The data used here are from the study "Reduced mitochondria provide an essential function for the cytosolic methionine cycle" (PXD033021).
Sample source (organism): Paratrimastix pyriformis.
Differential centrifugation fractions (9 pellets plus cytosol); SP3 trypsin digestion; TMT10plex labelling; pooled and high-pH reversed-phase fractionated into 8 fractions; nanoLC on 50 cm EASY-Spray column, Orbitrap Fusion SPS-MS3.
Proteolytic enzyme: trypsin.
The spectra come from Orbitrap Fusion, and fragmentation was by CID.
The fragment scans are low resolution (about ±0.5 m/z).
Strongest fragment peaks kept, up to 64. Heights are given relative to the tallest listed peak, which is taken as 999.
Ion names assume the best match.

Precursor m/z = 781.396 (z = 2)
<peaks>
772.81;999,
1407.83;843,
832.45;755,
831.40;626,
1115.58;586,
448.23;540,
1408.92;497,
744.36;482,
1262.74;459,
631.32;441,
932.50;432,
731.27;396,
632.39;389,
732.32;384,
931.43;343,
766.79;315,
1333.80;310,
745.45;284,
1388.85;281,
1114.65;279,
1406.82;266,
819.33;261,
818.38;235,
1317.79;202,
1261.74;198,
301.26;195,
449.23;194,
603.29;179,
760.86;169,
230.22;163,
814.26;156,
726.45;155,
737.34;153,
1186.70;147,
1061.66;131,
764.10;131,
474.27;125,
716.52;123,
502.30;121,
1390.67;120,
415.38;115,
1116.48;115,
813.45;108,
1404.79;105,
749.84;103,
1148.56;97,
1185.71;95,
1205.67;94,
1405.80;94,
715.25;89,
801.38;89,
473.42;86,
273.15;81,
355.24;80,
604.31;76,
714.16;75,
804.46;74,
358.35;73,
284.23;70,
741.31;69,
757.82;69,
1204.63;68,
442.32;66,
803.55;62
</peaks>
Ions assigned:
ion	m/z
y4	448.23
y7	731.27
y8	818.38
y9	931.43
y12	1204.63
b1	301.26
b2	358.35
b3	415.38
b4	502.30
b5	631.32
b6	744.36
b7	831.40
b10	1114.65
b11	1185.71
y8-NH3	801.38
b6-H2O	726.45
b7-H2O	813.45
a1	273.15
a4	474.27
a5	603.29
a7	803.55
parent-H2O²⁺	772.81
y4 isotope	449.23
b6 isotope	745.45
Best candidate: [+229.1629]-AGGSQ[+0.9840]LSPGEAMAR [almost certain, 99%]
Modifications: a TMT 6/10/11-plex tag on the N-terminus and deamidation on Q5
Molecular formula: C61[13C]4H109N18[15N]O23S
Theoretical neutral mass: 1560.7769 Da
Intensity explained: 42%
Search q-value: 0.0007
Source protein: Ubiquitinconjugating enzyme subfamily protein (PAPYR_6789, A0ABQ8UK41)
Protein's organism: Paratrimastix pyriformis
Observed mass: 1560.777 Da
Order not shown by the fragments: P8-E10, M12-R14